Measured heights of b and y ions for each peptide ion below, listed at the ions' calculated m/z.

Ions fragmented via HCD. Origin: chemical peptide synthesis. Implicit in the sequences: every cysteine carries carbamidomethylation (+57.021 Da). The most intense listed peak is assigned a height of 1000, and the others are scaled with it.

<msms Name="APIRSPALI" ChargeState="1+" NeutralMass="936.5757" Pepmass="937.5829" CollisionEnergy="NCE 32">
<mz>169.097 282.181 413.276 438.282 500.308 525.314 656.409 693.404 806.488</mz>
<abundance>333 214 238 1000 214 714 190 71 476</abundance>
<assignment>"b2" "b3" "y4" "b4" "y5" "b5" "y6" "b7" "b8"</assignment>
</msms>

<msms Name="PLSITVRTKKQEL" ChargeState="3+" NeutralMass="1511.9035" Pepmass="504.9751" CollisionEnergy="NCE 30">
<mz>132.102 211.144 298.176 389.203 517.298 551.833 562.861 608.375 651.891 691.412 708.433 1102.658</mz>
<abundance>90 150 30 30 30 60 10 70 1000 20 480 10</abundance>
<assignment>"y1" "b2" "b3" "y3" "y4" "y9^2+" "b10^2+" "y10^2+" "y11^2+" "b12^2+" "y12^2+" "y9"</assignment>
</msms>

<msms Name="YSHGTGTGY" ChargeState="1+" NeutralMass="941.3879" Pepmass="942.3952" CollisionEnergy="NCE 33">
<mz>239.103 340.150 388.162 445.183 498.219 546.231 555.241 603.252 692.300 704.300 761.321 779.332</mz>
<abundance>60 140 650 410 60 350 130 200 1000 200 220 300</abundance>
<assignment>"y2" "y3" "b3" "b4" "y5" "b5" "y6" "b6" "y7" "b7" "b8" "y8"</assignment>
</msms>

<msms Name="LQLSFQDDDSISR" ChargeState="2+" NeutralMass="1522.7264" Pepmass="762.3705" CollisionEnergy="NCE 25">
<mz>175.119 242.150 262.151 355.234 375.235 442.266 462.267 541.741 577.294 585.257 589.334 641.799 692.321 705.828 717.393 807.348 832.420 935.406 1062.474 1082.475 1169.507 1282.591</mz>
<abundance>20 1000 80 270 20 90 60 60 60 20 40 200 80 100 40 250 20 310 10 330 640 700</abundance>
<assignment>"y1" "b2" "y2" "b3" "y3" "b4" "y4" "y9^2+" "y5" "y10^2+" "b5" "y11^2+" "y6" "y12^2+" "b6" "y7" "b7" "y8" "b9" "y9" "y10" "y11"</assignment>
</msms>

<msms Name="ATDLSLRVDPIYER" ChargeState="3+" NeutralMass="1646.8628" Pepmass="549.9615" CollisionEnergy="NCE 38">
<mz>173.092 175.119 288.119 304.162 339.184 467.225 524.283 580.309 580.825 624.341 677.362 680.883 737.383 738.396 757.420 788.920 792.389 891.457 971.516</mz>
<abundance>190 490 110 40 30 140 40 40 90 380 1000 420 70 520 20 90 50 60 20</abundance>
<assignment>"b2" "y1" "b3" "y2" "y5^2+" "y3" "y8^2+" "y4" "y9^2+" "y10^2+" "y5" "y11^2+" "b13^2+" "y12^2+" "b7" "y13^2+" "y6" "y7" "b9"</assignment>
</msms>

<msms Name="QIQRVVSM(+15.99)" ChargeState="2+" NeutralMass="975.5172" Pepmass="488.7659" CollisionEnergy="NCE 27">
<mz>166.053 242.150 253.085 313.193 352.154 370.208 424.737 451.222 526.310 607.323 625.378 724.446 735.382 811.478 848.466</mz>
<abundance>560 80 1000 20 100 20 40 20 30 140 80 400 650 130 80</abundance>
<assignment>"y1" "b2" "y2" "b5^2+" "y3" "b3" "y7^2+" "y4" "b4" "y5" "b5" "b6" "y6" "b7" "y7"</assignment>
</msms>

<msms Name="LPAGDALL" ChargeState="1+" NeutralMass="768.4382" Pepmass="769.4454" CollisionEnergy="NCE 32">
<mz>211.144 245.186 282.181 339.203 454.230 488.271 525.267 559.309 638.351 656.361</mz>
<abundance>280 50 160 90 370 10 1000 20 320 480</abundance>
<assignment>"b2" "y2" "b3" "b4" "b5" "y5" "b6" "y6" "b7" "y7"</assignment>
</msms>

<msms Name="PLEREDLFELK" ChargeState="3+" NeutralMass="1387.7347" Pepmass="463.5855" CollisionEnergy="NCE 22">
<mz>147.113 211.144 248.648 260.197 268.658 313.169 340.187 370.682 389.239 427.224 500.759 525.285 536.308 565.280 589.806 621.822 646.348 649.392 740.357 853.441 1000.510 1129.552</mz>
<abundance>270 180 20 1000 20 30 20 360 30 170 160 50 90 740 710 40 880 70 20 90 60 70</abundance>
<assignment>"y1" "b2" "b4^2+" "y2" "y4^2+" "b5^2+" "b3" "b6^2+" "y3" "b7^2+" "b8^2+" "y8^2+" "y4" "b9^2+" "y9^2+" "b10^2+" "y10^2+" "y5" "b6" "b7" "b8" "b9"</assignment>
</msms>

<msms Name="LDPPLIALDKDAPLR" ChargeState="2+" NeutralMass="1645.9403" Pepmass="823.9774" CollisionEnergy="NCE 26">
<mz>456.293 661.396 699.415 709.922 720.429 767.435 814.442 927.526 998.563 1111.647 1321.784</mz>
<abundance>40 20 10 1000 20 20 10 10 30 10 20</abundance>
<assignment>"y4" "y12^2+" "y6" "y13^2+" "b7" "y14^2+" "y7" "y8" "y9" "y10" "y12"</assignment>
</msms>